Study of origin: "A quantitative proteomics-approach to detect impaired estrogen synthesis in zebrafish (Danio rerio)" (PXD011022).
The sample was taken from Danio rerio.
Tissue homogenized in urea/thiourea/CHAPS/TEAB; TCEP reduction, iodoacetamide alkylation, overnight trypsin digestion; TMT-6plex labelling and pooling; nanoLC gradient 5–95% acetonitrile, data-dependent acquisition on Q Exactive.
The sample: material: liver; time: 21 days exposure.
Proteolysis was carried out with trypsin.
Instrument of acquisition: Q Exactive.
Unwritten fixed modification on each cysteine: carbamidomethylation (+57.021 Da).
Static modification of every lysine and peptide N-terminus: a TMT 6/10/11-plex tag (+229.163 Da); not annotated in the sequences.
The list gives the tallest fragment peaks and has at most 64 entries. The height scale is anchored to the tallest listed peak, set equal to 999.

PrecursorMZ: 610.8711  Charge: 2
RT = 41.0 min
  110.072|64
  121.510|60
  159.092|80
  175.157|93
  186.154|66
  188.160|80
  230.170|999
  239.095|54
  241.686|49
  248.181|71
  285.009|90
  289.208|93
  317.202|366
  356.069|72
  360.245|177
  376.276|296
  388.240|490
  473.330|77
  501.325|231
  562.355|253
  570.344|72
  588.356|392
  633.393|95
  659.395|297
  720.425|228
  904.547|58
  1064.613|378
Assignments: 230.170 (cleaved tag); 388.240 (b2); 588.356 (b4); 317.202 (b1); 659.395 (b5); 376.276 (y1); 562.355 (y2); 501.325 (b3); 720.425 (y4); 360.245 (a2); 633.393 (y3); 289.208 (a1); 159.092 (imm W); 473.330 (a3); 570.344 (b4-H2O); 904.547 (y6)
Call: SALSAWK 0.99
Modified residues: only the fixed ones | Monoisotopic mass: 1219.7331 Da | Mass error: -4.4 ppm | Backbone bonds with an ion: 6 of 6 | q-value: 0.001 | Source protein: Fructose-bisphosphate aldolase B (aldob, Q8JH71) | Protein positions: 309-315 | Organism: Danio rerio | Peptide ends: one end was not made by the enzyme